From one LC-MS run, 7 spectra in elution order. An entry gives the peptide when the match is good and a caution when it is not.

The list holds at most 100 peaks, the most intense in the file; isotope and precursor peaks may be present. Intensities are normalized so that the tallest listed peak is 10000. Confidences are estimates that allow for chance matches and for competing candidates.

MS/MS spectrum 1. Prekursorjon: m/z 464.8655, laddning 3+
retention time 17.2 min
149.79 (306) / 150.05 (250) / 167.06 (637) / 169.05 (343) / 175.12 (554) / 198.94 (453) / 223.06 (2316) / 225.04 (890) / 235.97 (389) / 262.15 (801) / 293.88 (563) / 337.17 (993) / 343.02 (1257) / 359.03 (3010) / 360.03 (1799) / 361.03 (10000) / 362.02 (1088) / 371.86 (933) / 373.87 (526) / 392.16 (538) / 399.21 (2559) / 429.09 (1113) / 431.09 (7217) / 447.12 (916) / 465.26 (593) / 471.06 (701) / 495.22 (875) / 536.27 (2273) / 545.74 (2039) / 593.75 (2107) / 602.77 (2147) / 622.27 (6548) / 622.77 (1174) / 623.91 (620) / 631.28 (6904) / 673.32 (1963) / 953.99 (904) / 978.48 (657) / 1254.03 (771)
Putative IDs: {"MGNTSNDHHHSR": "high, 99%"}
PTMs: none
Theoretical neutral mass: 1391.5749 Da
Protein match: Trihelix transcription factor ASIL2 (ASIL2, Q9LJG8)
Organism: Arabidopsis thaliana
Order not shown by the fragments: S5-D7
Peak annotations: {"175.12": "y1", "262.15": "y2", "337.17": "y5²⁺", "399.21": "y3", "495.22": "y8²⁺", "536.27": "y4", "545.74": "y9²⁺", "593.75": "y10-H2O²⁺", "602.77": "y10²⁺", "622.27": "y11-H2O²⁺", "622.77": "y11-H2O²⁺ M+1", "631.28": "y11²⁺", "673.32": "y5"}

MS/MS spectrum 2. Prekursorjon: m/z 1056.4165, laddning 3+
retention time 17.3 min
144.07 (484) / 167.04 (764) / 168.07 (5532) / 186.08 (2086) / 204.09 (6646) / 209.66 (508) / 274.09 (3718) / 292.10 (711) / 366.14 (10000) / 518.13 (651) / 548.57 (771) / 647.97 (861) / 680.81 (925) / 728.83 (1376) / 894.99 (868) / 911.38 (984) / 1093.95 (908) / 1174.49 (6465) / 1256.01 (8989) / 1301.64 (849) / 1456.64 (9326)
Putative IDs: no reliable match

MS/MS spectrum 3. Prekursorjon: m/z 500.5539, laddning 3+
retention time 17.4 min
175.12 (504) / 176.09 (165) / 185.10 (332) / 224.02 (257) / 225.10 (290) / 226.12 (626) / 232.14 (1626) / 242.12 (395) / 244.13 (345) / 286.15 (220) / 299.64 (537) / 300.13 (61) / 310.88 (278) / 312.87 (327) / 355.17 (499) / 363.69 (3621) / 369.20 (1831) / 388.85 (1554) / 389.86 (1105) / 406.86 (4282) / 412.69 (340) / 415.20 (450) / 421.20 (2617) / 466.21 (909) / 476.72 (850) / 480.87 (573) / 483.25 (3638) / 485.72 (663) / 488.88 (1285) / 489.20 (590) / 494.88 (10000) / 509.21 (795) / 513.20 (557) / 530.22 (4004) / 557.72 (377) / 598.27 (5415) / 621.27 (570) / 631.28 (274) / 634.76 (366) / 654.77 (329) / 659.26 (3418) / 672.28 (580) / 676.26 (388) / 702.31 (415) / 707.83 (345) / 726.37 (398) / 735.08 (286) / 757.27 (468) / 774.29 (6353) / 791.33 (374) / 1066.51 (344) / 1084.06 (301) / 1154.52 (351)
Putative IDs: {"REEDEDKDNHGR": "high, 99%"}
PTMs: none
Theoretical neutral mass: 1498.6397 Da
Order not shown by the fragments: none
Peak annotations: {"175.12": "y1", "185.10": "y3²⁺", "232.14": "y2", "242.12": "y4²⁺", "244.13": "internal-DK", "286.15": "b2", "299.64": "y5²⁺", "355.17": "y6-NH3²⁺", "363.69": "y6²⁺", "369.20": "y3", "412.69": "y7-NH3²⁺", "415.20": "b3", "421.20": "y7²⁺", "466.21": "y4-NH3", "476.72": "y8-H2O²⁺", "483.25": "y4", "485.72": "y8²⁺", "494.88": "prec-NH3³⁺", "509.21": "b8²⁺", "513.20": "b4-NH3", "530.22": "b4", "557.72": "b9-NH3²⁺", "598.27": "y5", "631.28": "a5", "634.76": "b10²⁺", "659.26": "b5", "672.28": "y11²⁺", "726.37": "y6", "757.27": "b6-NH3", "774.29": "b6"}

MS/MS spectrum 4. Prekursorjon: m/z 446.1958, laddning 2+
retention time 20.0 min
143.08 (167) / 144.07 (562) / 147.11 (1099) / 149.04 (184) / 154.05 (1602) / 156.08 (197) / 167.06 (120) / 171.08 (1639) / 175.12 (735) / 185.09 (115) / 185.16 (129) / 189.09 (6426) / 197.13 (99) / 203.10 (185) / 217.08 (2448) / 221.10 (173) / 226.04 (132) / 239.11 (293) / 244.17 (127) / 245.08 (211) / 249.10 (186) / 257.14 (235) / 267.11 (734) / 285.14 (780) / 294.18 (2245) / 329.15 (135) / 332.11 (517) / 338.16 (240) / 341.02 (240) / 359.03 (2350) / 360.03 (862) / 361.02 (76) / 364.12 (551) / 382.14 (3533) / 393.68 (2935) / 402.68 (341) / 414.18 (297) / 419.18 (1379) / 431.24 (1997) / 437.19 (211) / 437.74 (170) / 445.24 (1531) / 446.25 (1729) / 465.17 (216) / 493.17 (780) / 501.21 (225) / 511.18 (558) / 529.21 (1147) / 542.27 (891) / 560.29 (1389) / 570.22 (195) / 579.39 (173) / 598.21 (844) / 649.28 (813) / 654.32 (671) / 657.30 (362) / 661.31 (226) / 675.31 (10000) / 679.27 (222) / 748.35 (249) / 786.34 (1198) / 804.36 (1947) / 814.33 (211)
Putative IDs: {"SEDEHFK": "high, 99%"}
PTMs: none
Theoretical neutral mass: 890.3770 Da
Order not shown by the fragments: none
Peak annotations: {"147.11": "y1", "189.09": "a2", "217.08": "b2", "239.11": "internal-EH-CO", "245.08": "internal-ED", "249.10": "internal-EH-H2O", "257.14": "internal-HF-CO", "267.11": "internal-EH", "285.14": "internal-HF", "294.18": "y2", "329.15": "y5-H2O²⁺", "332.11": "b3", "338.16": "y5²⁺", "364.12": "internal-DEH-H2O", "382.14": "internal-DEH", "393.68": "y6-H2O²⁺", "402.68": "y6²⁺", "414.18": "internal-EHF", "431.24": "y3", "437.19": "prec-H2O²⁺", "511.18": "internal-EDEH", "529.21": "internal-DEHF", "542.27": "y4-H2O", "560.29": "y4", "570.22": "a5", "598.21": "b5", "657.30": "y5-H2O", "675.31": "y5", "786.34": "y6-H2O", "804.36": "y6"}

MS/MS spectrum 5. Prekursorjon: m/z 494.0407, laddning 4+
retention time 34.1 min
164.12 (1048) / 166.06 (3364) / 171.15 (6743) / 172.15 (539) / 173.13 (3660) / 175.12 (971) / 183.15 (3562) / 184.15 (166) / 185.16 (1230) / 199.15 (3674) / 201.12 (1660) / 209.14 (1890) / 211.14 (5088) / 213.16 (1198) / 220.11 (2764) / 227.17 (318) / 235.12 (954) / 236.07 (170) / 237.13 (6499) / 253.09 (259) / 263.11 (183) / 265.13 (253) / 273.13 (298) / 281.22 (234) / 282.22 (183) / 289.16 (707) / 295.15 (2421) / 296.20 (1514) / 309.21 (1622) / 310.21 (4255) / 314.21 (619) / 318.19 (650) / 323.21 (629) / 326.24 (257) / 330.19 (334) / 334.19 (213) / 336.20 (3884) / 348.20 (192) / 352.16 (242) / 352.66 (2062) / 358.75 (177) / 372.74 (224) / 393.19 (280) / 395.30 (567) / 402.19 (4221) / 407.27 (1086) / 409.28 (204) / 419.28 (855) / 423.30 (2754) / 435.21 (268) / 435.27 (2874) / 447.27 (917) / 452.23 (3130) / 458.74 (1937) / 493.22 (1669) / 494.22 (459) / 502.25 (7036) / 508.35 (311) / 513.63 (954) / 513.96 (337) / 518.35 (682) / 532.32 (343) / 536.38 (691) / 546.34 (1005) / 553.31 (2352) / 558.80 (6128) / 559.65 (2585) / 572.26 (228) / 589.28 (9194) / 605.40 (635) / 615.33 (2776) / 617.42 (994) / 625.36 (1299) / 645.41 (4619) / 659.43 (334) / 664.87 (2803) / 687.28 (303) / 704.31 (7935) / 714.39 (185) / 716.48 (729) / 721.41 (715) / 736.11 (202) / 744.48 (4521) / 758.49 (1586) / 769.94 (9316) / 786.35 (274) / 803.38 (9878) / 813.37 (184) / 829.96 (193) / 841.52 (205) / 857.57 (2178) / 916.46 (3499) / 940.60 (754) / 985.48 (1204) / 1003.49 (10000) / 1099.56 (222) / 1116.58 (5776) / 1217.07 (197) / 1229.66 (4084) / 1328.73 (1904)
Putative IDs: {"VVVHPLVLLSIVDHYNR": "fairly high, 95%"}
PTMs: none
Theoretical neutral mass: 1972.1258 Da
Order not shown by the fragments: V2-H4
Peak annotations: {"171.15": "a2", "172.15": "a2 M+1", "173.13": "internal-LS-CO", "175.12": "y1", "183.15": "internal-PL-CO", "184.15": "internal-PL-CO M+1", "185.16": "internal-LV-CO", "201.12": "internal-LS", "209.14": "internal-VH-CO", "211.14": "internal-PL", "213.16": "internal-LV", "227.17": "internal-LL", "235.12": "internal-HP", "237.13": "internal-VH", "253.09": "internal-DH", "289.16": "y2", "295.15": "y4²⁺", "296.20": "internal-LLS-H2O", "310.21": "internal-PLV", "314.21": "internal-LLS", "323.21": "b6²⁺", "326.24": "internal-LVL", "334.19": "internal-VHP", "336.20": "internal-VVH", "348.20": "internal-HPL", "352.16": "internal-VDH", "352.66": "y5²⁺", "372.74": "b7²⁺", "393.19": "y6-H2O²⁺", "402.19": "y6²⁺", "407.27": "a4", "423.30": "internal-PLVL", "435.27": "b4", "447.27": "internal-VHPL", "452.23": "y3", "458.74": "y7²⁺", "502.25": "y8²⁺", "513.63": "y13³⁺", "513.96": "y13³⁺ M+1", "532.32": "b5", "536.38": "internal-PLVLL", "558.80": "y9²⁺", "572.26": "y4-NH3", "589.28": "y4", "615.33": "y10²⁺", "617.42": "a6", "625.36": "y16³⁺", "645.41": "b6", "664.87": "y11²⁺", "687.28": "y5-NH3", "704.31": "y5", "716.48": "a7", "721.41": "y12²⁺", "744.48": "b7", "769.94": "y13²⁺", "786.35": "y6-NH3", "803.38": "y6", "857.57": "b8", "916.46": "y7", "985.48": "y8-H2O", "1003.49": "y8", "1116.58": "y9", "1229.66": "y10", "1328.73": "y11"}

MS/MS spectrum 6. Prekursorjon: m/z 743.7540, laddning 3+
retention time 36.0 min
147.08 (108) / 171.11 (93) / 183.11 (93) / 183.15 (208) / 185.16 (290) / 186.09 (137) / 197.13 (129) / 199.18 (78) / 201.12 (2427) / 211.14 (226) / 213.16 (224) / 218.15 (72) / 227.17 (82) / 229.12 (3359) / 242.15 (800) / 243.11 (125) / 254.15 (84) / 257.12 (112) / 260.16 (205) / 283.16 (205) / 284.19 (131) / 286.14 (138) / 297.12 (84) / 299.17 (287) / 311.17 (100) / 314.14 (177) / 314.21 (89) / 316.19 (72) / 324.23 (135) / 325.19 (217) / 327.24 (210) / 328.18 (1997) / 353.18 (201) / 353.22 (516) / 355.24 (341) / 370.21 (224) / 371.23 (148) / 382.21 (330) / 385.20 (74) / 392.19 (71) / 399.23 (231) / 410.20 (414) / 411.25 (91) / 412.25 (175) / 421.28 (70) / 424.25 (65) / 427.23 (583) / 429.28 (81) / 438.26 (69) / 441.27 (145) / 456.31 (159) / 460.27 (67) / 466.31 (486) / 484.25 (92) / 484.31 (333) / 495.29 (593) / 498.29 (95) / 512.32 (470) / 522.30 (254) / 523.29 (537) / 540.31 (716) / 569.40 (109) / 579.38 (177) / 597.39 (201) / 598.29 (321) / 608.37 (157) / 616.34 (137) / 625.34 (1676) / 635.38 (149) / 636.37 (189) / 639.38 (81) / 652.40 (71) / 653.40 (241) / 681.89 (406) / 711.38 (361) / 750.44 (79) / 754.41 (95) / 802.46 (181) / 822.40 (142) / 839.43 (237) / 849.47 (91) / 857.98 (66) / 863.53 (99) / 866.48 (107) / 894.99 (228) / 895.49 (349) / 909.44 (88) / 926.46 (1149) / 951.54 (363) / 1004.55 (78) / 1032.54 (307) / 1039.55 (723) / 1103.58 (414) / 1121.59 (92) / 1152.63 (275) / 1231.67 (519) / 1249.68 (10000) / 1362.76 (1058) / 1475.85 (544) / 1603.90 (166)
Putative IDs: {"DLVLGQGALIPLLSQLNEHAK": "fairly high, 90%"}
PTMs: none
Theoretical neutral mass: 2228.2529 Da
Order not shown by the fragments: D1-L2, G7-A8, E18-H19, A20-K21
Peak annotations: {"171.11": "internal-LG", "183.15": "internal-IP-CO", "185.16": "internal-LV-CO", "186.09": "internal-GQ", "199.18": "internal-LI-CO", "201.12": "a2", "211.14": "internal-IP", "213.16": "internal-LV", "218.15": "y2", "227.17": "internal-LI", "229.12": "b2", "242.15": "internal-QL", "257.12": "internal-QGA", "299.17": "internal-LGQ", "314.14": "internal-GQGA", "314.21": "internal-LLS", "324.23": "internal-LIP", "328.18": "b3", "370.21": "internal-QGAL", "411.25": "internal-PLLS", "441.27": "b4", "484.25": "y4", "498.29": "b5", "598.29": "y5", "616.34": "y11-H2O²⁺", "625.34": "y11²⁺", "652.40": "internal-PLLSQL", "681.89": "y12²⁺", "711.38": "y6", "754.41": "b8", "802.46": "y15²⁺", "822.40": "y7-NH3", "839.43": "y7", "849.47": "b9-H2O", "857.98": "y16-NH3²⁺", "866.48": "y16²⁺", "894.99": "y17²⁺", "895.49": "y17²⁺ M+1", "909.44": "y8-NH3", "926.46": "y8", "951.54": "y18²⁺", "1039.55": "y9", "1152.63": "y10", "1231.67": "y11-H2O", "1249.68": "y11", "1362.76": "y12", "1475.85": "y13", "1603.90": "y15"}

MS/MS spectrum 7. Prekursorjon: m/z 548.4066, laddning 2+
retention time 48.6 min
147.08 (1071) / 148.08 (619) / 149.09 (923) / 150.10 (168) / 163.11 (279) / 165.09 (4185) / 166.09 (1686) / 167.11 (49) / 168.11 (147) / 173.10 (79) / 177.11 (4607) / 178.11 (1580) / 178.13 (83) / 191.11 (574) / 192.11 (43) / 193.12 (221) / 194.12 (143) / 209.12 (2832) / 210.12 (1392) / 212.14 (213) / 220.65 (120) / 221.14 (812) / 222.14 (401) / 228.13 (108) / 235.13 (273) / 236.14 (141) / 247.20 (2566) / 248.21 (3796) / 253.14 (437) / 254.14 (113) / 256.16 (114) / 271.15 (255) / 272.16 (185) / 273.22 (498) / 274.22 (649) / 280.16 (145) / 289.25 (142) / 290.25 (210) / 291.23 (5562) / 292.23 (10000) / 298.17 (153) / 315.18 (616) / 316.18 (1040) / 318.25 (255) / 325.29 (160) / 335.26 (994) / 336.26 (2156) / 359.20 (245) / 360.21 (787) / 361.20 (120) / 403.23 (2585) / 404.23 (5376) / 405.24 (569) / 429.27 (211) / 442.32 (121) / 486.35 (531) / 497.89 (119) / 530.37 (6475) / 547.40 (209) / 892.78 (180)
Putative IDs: not identified

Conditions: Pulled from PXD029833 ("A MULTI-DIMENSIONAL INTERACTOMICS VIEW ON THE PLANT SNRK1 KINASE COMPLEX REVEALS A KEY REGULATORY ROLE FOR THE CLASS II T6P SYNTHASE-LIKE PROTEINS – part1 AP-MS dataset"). Sample species: Arabidopsis thaliana. Proteins were cut into peptides with trypsin.